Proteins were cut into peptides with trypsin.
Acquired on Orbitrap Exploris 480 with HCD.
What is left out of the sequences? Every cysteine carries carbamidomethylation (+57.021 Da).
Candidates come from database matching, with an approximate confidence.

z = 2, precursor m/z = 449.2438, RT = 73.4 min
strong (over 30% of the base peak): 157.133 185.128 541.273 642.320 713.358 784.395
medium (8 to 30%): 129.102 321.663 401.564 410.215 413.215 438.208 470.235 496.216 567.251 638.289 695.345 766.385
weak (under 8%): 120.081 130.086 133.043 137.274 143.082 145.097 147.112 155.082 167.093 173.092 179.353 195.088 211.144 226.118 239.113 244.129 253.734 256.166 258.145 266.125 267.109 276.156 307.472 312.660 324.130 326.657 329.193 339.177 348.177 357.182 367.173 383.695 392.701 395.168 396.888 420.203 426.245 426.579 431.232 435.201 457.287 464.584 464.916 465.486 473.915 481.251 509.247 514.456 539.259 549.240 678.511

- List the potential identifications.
  #1 LAATAGHEK, 0.99

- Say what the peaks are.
  129.102 y1-H2O+
130.086 y1-NH3+
143.082 AA internal
145.097 AT-CO internal
147.112 y1+
155.082 AT-H2O internal
157.133 a2+
167.093 GH-CO internal
173.092 AT internal
185.128 b2+
195.088 GH internal
226.118 AAT-H2O internal
239.113 HE-CO internal
244.129 AAT internal
256.166 b3+
258.145 y2-H2O+
266.125 AGH internal
267.109 HE internal
276.156 y2+
312.660 y6-H2O++
321.663 y6++
324.130 GHE internal
348.177 y7-H2O++
357.182 y7++
367.173 TAGH internal
383.695 y8-H2O++
392.701 y8++
395.168 AGHE internal
413.215 y3+
470.235 y4+
541.273 y5+
642.320 y6+
695.345 y7-H2O+
713.358 y7+
766.385 y8-H2O+
784.395 y8+

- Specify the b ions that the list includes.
  b2 and b3.